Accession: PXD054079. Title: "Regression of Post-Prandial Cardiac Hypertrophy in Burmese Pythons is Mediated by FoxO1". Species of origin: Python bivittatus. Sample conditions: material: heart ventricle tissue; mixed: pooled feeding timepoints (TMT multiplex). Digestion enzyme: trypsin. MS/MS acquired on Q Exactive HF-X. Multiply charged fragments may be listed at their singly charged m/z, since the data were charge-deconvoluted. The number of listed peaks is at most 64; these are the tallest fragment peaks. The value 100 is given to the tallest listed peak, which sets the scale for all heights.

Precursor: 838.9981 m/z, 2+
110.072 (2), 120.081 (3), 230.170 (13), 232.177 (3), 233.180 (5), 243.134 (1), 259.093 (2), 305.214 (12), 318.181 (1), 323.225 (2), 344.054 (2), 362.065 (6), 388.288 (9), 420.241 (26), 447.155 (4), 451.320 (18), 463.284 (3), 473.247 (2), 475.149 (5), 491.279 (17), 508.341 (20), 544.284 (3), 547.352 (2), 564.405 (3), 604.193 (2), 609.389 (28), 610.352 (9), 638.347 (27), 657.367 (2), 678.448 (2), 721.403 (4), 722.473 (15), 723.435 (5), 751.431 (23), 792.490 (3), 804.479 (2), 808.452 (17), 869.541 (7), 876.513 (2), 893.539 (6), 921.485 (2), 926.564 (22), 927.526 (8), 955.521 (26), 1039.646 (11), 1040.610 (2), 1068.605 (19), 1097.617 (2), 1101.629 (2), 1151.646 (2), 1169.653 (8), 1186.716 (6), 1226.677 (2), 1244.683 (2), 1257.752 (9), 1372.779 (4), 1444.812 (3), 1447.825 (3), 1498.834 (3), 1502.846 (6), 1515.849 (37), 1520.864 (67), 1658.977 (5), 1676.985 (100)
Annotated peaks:
451.320,y1
508.341,y2
609.389,y3
722.473,y4
869.541,y5
926.564,y6
1039.646,y7
1186.716,y8
1257.752,y9
420.241,b1
491.279,b2
638.347,b3
751.431,b4
808.452,b5
955.521,b6
1068.605,b7
1169.653,b8
1226.677,b9
1151.646,b8-H2O
463.284,a2
610.352,a3
723.435,a4
927.526,a6
1040.610,a7
1676.985,p
318.181,int. FLG
120.081,F immonium
305.214,tag ion
Leading candidate: (tmtpro)-DAFLGFITGK(tmtpro) [high]
PTMs: a TMTpro tag on the N-terminus and a TMTpro tag on K10
Theoretical neutral mass: 1675.9794 Da
Bond coverage: 9 of 9
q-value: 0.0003
Protein: Isoleucine--tRNA ligase, mitochondrial (IARS2, A0A9F2WAB4)
Location: 963-972